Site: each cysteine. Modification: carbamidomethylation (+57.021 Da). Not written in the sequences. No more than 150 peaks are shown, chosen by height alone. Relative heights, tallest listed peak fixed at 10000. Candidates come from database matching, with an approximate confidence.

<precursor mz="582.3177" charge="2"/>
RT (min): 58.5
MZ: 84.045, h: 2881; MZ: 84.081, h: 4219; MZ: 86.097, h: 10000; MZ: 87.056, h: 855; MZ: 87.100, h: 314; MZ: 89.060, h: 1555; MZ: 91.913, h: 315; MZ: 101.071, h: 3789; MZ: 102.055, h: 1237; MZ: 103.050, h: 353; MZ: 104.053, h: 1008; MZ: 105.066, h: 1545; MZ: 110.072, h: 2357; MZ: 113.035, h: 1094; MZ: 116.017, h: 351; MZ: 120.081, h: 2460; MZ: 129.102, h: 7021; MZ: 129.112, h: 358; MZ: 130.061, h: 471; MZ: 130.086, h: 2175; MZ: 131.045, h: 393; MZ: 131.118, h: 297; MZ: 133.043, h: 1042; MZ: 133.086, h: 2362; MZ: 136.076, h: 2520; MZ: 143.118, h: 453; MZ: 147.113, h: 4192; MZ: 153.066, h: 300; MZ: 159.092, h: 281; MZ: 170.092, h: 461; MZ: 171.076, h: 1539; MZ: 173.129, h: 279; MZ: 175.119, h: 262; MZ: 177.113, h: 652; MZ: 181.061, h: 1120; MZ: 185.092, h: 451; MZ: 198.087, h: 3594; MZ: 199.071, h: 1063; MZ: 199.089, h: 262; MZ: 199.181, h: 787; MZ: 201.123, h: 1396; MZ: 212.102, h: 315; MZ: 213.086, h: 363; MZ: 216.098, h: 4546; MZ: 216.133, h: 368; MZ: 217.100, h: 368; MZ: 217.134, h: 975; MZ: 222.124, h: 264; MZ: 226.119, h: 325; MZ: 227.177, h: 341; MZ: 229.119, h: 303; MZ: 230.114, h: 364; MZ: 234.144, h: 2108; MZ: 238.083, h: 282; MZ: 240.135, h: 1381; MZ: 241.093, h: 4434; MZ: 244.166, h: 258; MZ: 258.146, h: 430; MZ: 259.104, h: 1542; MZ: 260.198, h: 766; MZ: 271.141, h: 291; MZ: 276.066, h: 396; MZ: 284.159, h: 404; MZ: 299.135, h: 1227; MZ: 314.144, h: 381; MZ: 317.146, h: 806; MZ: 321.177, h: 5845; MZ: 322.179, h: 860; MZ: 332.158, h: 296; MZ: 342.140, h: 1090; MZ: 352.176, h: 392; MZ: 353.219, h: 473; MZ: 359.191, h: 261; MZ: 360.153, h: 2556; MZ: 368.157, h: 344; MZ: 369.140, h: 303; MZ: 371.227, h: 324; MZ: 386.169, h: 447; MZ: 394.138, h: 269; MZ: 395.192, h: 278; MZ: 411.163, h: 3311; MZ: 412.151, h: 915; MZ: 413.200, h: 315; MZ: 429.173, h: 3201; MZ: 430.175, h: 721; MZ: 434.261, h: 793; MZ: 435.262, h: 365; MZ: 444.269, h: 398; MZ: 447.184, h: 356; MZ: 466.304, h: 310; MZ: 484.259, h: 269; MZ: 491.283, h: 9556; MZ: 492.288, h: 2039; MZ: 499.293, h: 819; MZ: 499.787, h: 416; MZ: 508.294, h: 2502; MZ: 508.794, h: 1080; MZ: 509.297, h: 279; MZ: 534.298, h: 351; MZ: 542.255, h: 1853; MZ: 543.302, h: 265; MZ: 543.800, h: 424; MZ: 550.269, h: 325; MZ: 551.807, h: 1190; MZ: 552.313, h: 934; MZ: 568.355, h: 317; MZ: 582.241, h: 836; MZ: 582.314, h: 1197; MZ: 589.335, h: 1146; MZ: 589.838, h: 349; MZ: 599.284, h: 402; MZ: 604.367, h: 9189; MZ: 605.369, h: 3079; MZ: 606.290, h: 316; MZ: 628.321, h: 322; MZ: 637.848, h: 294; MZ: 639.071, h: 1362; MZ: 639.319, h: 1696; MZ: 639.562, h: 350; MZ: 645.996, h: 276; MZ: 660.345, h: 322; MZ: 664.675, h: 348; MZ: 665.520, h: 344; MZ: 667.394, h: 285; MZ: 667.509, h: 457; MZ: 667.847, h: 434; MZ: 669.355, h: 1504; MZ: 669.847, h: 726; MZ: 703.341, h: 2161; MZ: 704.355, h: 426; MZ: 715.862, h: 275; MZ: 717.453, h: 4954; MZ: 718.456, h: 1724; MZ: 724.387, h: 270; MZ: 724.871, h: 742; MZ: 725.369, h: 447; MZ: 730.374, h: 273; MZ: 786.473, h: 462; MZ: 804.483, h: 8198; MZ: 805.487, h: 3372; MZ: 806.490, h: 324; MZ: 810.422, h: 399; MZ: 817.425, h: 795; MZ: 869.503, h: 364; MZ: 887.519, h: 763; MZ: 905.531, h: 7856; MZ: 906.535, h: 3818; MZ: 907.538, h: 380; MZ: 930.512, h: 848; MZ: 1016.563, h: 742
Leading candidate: [Carbamyl]-SQTSILGLSSK, 0.99
Modifications: carbamylation on the N-terminus | Calculated monoisotopic mass: 1162.6194 Da | Intensity explained: 65% | Bond coverage: 10 of 10 | Protein match: Zinc finger protein 462 (ZNF462, Q96JM2) | Protein positions: 658-668 | Observed mass: 1162.621 Da
Peak assignments:
- imm. Q-NH3, 84.045
- imm. K-NH3, 84.081
- imm. L/I, 86.097
- imm. L/I+i, 87.100
- imm. Q, 101.071
- a1, 103.050
- y1-H2O, 129.102
- y1-NH3, 130.086
- b1, 131.045
- y1, 147.113
- int(SI-CO), 173.129
- int(IL-CO), 199.181
- int(SI), 201.123
- int(QT-H2O), 212.102
- y2-H2O, 216.133
- int(IL), 227.177
- int(QT), 230.114
- y2, 234.144
- int(GLS-H2O), 240.135
- b2-H2O, 241.093
- int(GLS), 258.146
- b2, 259.104
- int(QTS-H2O), 299.135
- int(QTS), 317.146
- y3, 321.177
- y3+i, 322.179
- a3, 332.158
- b3-H2O, 342.140
- b3, 360.153
- int(SILG), 371.227
- b4-H2O, 429.173
- b4-H2O+i, 430.175
- y4, 434.261
- y4+i, 435.262
- y9-H2O²⁺, 444.269
- b4, 447.184
- y5, 491.283
- y5+i, 492.288
- y10-H2O²⁺, 508.294
- y10-H2O²⁺+i, 508.794
- y10-H2O²⁺+2i, 509.297
- b5-H2O, 542.255
- p²⁺, 582.314
- y6, 604.367
- y6+i, 605.369
- y7, 717.453
- y7+i, 718.456
- b7, 730.374
- y8-H2O, 786.473
- y8, 804.483
- y8+i, 805.487
- y8+2i, 806.490
- y9-H2O, 887.519
- y9, 905.531
- y9+i, 906.535
- y9+2i, 907.538
- y10-NH3, 1016.563

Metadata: The material is from Homo sapiens. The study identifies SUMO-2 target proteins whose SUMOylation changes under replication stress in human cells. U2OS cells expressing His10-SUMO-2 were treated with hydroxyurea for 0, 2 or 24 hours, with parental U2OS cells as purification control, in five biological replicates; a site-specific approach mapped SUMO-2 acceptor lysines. Sample conditions: strain: U2OS; treatment: untreated; time: 0 h; extract: His10-SUMO-2 conjugate purification (denaturing). Proteins were digested with trypsin. Note that fragmentation was by HCD.